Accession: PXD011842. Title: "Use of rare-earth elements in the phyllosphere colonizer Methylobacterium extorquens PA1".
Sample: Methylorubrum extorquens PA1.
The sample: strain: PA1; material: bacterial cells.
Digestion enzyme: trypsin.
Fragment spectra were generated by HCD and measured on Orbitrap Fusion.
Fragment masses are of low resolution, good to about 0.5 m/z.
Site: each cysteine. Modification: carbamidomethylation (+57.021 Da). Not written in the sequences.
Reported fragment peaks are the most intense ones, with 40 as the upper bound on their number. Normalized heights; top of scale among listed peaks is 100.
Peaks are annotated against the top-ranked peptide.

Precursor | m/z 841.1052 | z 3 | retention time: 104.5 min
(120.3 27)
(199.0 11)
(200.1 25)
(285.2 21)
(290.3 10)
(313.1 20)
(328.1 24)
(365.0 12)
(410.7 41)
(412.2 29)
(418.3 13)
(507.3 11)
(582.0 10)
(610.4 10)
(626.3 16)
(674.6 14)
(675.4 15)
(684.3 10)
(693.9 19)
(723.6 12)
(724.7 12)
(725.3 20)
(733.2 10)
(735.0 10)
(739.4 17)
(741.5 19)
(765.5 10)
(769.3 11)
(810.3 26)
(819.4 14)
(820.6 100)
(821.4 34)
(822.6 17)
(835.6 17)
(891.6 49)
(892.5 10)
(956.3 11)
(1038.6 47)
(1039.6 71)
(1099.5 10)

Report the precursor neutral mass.
Taking the proton mass 1.00728 off the m/z and then multiplying by 3 gives 2520.294 Da.

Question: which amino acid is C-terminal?
Lysine, i.e. K.

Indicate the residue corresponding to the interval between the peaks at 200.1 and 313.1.
The match is leucine or isoleucine (L/I): gap 113.0, residue mass 113.1.

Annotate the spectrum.
365.0 (y3 +FAK), 507.3 (y5 +AA), 820.6 (y8 +PTD), 410.7 (y8^2), 891.6 (y9 +A), 1038.6 (y10 +F), 693.9 (y13^2 +FTV), 819.4 (y16^2 +PGP), 200.1 (b3 +AAG), 313.1 (b4 +L), 412.2 (b5 +V), 741.5 (b8 +DTL), 1039.6 (b12), 418.3 (y4-H2O), 610.4 (b7-H2O), 285.2 (a4), 723.6 (y7 or b8-H2O), 120.3 (immonium F), 821.4 (y8 13C), 892.5 (y9 13C)

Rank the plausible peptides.
AAGLVDTLSGPGPFTVFAPTDAAFAK
Confidence in the match: very high, 99%
Also possible: nothing close

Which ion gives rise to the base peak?
At m/z 820.6 the ion is y8, which denotes the last 8 residues (PTDAAFAK), charge 1+.

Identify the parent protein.
Fasciclin domain-containing protein (KEC54_20450, A0AAX3WFJ7), residues 66 to 91; the same sequence is also encoded elsewhere (other genes: 2).